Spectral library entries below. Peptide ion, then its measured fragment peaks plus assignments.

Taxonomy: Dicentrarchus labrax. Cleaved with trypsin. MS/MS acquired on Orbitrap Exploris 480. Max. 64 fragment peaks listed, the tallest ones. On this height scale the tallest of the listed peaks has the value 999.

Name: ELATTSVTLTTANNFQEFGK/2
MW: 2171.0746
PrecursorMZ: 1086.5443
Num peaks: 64
121.0284 76
126.0549 293
129.1022 80 y1-H2O
138.0550 999
144.0657 71
147.1129 51 y1
167.0338 87
168.0657 342
173.0919 42 AT internal
179.0344 45
185.0926 56
186.0761 201
197.0445 79
204.0868 485
204.1343 103 y2
215.1389 116 a2
243.1342 118 b2
244.1655 119
256.0817 44
268.1652 51
269.1070 152
274.0925 296
292.1031 65
296.1610 40 b3-H2O
314.1715 57 b3
351.2029 129 y3
366.1389 102
371.1920 38
379.1974 53
383.1461 53
397.2080 94 b4-H2O
411.2248 41
415.2171 46 b4
418.1345 137
436.1458 56
462.2354 62 y4-H2O
464.2498 48
480.2458 187 y4
498.2561 95 b5-H2O
549.2668 82
567.2777 100
585.2901 75 b6-H2O
591.2798 42 y5-NH3
608.3052 85 y5
666.3457 90
684.3572 59 b7-H2O
755.3749 87 y6
767.3965 47
785.4058 58 y14²⁺
869.4180 78 y7
983.4576 148 y8
1054.4961 160 y9
1155.5443 215 y10
1224.6476 135
1239.5753 50 y11-NH3
1256.5913 396 y11
1369.6758 175 y12
1452.7151 38 y13-H2O
1453.6992 63 y13-NH3
1470.7252 429 y13
1569.7848 98 y14
1656.8292 118 y15
1657.8126 84
1757.8834 63 y16
Confidence: 99%

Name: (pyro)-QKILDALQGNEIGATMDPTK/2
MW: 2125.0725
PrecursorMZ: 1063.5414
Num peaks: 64
120.0806 172
126.0550 165
129.1024 294 y1-H2O
136.0758 414
138.0550 668
147.1130 254 y1
159.0918 664
168.0657 291
175.1194 149
186.0762 133
201.1242 145
204.0871 449
239.1133 189
240.1346 271 b2
248.1613 163 y2
262.1502 187
274.0928 147
300.1577 134 LDA internal
335.2084 135 b3-H2O
345.2134 999 y3
353.2191 423 b3
406.1741 134
438.3096 141 a4
460.2375 207 y4
466.3063 225 b4
573.1721 185
581.3337 279 b5
591.2846 142 y5
652.3713 238 b6
660.3690 227
692.3337 235 y6
702.2140 301
765.4528 139 b7
766.4531 151
800.4724 152
801.9656 192
802.4799 176
820.3881 461 y8
893.5186 183 b8
925.4849 145
926.1464 156
933.4714 222 y9
975.4373 157
1041.5033 170
1046.4681 255
1055.0404 184 parent-NH3²⁺
1055.5177 180
1135.5956 176
1136.5941 199
1176.5656 182 y11
1214.6772 745
1215.6655 289
1233.5828 717 y12
1344.6149 337 y13-NH3
1361.6337 406 y13
1363.6809 140
1387.7361 512
1474.7168 323 y14
1485.7832 154
1545.7656 247 y15
1576.6726 213
1660.8007 255 y16
1661.7830 197
1781.8767 193 b17
Confidence: 99%

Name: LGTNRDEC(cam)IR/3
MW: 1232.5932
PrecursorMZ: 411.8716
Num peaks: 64
120.0808 38
129.1021 115
130.0859 32
136.0755 120
143.1179 28 a2
147.1125 52
158.0920 20 y1-NH3
171.1129 48 b2
175.0898 15
175.1190 141 y1
203.0851 17
207.1127 23
216.6375 20
233.1284 25
250.1181 26
272.1709 14
273.6428 39
288.2036 16 y2
338.1852 28
361.8408 15
385.9392 31
386.1899 14
404.2042 14
409.2202 92
424.7060 15 y6²⁺
434.2149 14
448.2354 26 y3
481.7269 51 y7²⁺
493.7267 14
494.2317 17
506.2576 29
510.2347 26
510.9224 28
514.2534 29
521.2365 49
521.7263 14
523.7371 14 y8-NH3²⁺
530.2640 15
532.2505 213 y8²⁺
536.2697 18
538.7481 19
539.7534 21
542.2542 19
543.2454 34
543.7352 22
544.2485 35
546.2772 41
547.2888 19
551.7567 213 y9-H2O²⁺
553.2806 29
560.7617 999 y9²⁺
562.2574 31
567.2798 16
577.2736 48 y4
620.3267 21
673.2946 14
691.3588 22
692.3048 33 y5
709.3438 17
823.3837 17
833.3300 20
918.4014 14
945.4243 14 y7-NH3
946.4055 18 b8
Confidence: 99%